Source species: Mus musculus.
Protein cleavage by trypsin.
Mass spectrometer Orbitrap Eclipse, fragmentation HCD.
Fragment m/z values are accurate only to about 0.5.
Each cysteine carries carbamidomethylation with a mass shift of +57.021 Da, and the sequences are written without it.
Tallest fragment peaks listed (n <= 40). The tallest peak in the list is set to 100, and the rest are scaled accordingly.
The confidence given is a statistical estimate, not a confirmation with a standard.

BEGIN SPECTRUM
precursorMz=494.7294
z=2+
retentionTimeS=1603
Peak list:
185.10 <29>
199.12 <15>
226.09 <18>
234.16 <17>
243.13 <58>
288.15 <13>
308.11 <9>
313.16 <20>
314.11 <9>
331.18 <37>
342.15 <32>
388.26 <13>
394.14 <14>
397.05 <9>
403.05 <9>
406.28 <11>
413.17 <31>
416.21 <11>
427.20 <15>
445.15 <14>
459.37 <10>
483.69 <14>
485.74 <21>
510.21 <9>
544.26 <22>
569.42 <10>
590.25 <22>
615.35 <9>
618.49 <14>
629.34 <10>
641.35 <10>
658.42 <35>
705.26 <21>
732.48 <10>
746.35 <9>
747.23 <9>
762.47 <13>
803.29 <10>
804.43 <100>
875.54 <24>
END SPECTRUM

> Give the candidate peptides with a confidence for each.
NQVAMNPTN - 0.99

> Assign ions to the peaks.
y2+ 234.16
y3+ 331.18
y4+ 445.15
y7+ 746.35
b2+ 243.13
b3+ 342.15
b4+ 413.17
b5+ 544.26
b6+ 658.42
y3-H2O+ 313.16
y4-H2O+ 427.20
b2-NH3+ 226.09
b6-NH3+ 641.35
precursor-H2O++ 485.74

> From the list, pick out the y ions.
y2, y3, y4 and y7.

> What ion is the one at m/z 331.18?
mz=331.18; ion=y3+; description=the last 3 residues (PTN), charge 1+

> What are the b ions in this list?
b2, b3, b4, b5 and b6.